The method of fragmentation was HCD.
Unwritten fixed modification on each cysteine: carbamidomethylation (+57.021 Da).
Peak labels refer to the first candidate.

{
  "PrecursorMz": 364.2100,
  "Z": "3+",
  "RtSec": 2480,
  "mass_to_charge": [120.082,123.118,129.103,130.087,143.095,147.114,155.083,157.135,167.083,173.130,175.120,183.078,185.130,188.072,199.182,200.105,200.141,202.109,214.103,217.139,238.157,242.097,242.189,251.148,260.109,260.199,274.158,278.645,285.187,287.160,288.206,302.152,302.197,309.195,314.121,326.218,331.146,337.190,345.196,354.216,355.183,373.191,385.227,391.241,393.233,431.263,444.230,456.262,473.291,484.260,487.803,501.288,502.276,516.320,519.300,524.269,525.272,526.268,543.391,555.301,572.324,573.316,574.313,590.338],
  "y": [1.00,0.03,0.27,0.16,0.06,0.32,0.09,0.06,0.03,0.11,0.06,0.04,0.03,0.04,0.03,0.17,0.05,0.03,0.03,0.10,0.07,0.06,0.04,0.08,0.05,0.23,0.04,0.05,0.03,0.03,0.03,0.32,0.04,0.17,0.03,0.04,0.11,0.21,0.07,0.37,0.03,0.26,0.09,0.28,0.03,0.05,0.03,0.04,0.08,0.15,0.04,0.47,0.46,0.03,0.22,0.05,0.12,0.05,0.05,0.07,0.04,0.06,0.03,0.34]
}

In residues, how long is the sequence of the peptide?
Length: 10 residues.

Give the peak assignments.
y1 +K: 147.114
y2 +L: 260.199
y3 +M: 391.241
y4 +Q: 519.300
y5 +A: 590.338
b2 +KA: 200.141
b4 +PG: 354.216
b5 +F: 501.288
b5++: 251.148
b6 +A: 572.324
y1-H2O: 129.103
y1-NH3: 130.087
y2-H2O: 242.189
y4-NH3: 502.276
y5-NH3: 573.316
y5-NH3++: 287.160
b4-NH3: 337.190
b5-NH3: 484.260
b6-NH3: 555.301
a5: 473.291
int PG: 155.083
int AQ: 200.105
int QM: 260.109
int PGF: 302.152
int AQM: 331.146
int QML: 373.191
int AQML: 444.230
imm. F: 120.082

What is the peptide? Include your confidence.
KAPGFAQMLK
Confidence: 0.99

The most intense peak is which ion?
The peak at m/z 120.082 is the ion imm. F, which here means the immonium ion of phenylalanine.